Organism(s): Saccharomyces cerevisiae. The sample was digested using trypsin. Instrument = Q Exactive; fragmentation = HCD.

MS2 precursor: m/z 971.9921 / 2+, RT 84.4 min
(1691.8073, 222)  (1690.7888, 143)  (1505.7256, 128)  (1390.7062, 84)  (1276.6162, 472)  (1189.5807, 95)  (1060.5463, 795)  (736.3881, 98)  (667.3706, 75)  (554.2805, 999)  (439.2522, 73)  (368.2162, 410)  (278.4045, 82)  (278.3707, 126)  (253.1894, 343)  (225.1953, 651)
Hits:
1) [+26.0157]-LIDADLSEPYSIYVYR, weak
Measured neutral mass: 1941.970 Da
Fragment ions:
- 225.1953: a2
- 253.1894: b2
- 368.2162: b3
- 439.2522: b4
- 554.2805: b5
- 667.3706: b6
- 736.3881: b7-H2O
- 1060.5463: y8
- 1189.5807: y9
- 1276.6162: y10
- 1690.7888: y14